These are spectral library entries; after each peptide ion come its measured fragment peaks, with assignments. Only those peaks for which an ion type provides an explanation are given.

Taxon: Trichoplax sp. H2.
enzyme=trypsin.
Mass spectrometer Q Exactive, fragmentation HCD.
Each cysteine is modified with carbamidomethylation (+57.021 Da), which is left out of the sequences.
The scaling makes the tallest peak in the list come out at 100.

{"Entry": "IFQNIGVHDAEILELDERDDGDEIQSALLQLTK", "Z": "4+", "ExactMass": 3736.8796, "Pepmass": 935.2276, "ions": [[261.160, 17, "b(2)"], [272.160, 7, "internal-SAL"], [276.133, 10, "internal-FQ"], [355.233, 11, "internal-LLQ"], [361.244, 31, "y(3)"], [389.219, 9, "b(3)"], [471.295, 11, "y(4)-H2O"], [472.275, 15, "y(4)-NH3"], [489.302, 42, "y(4)"], [492.298, 30, "y(9)-H2O^2"], [503.262, 12, "b(4)"], [588.346, 5, "a(5)"], [602.387, 49, "y(5)"], [612.803, 27, "b(11)^2"], [616.341, 9, "b(5)"], [655.349, 6, "b(6)-H2O"], [660.834, 5, "b(12)-NH3^2"], [669.344, 18, "b(12)^2"], [715.470, 54, "y(6)"], [786.507, 41, "y(7)"], [790.408, 8, "b(14)^2"], [790.907, 9, "b(14)^2 M+1"], [855.520, 6, "y(8)-H2O"], [873.538, 100, "y(8)"], [965.981, 9, "y(17)^2"], [984.577, 28, "y(9)-NH3"], [1001.597, 53, "y(9)"], [1023.499, 6, "y(18)^2"], [1080.050, 8, "y(19)^2"], [1144.570, 10, "y(20)^2"], [1162.064, 9, "b(20)^2"], [1201.116, 9, "y(21)^2"], [1224.598, 30, "b(11)"], [1248.093, 26, "b(22)^2"], [1303.606, 6, "b(23)-H2O^2"], [1304.104, 11, "b(23)-NH3^2"], [1312.614, 93, "b(23)^2"], [1337.682, 16, "b(12)"], [1360.644, 6, "b(24)-NH3^2"], [1369.150, 30, "b(24)^2"], [1807.899, 7, "b(16)"]]}
Chance of being right: 0.99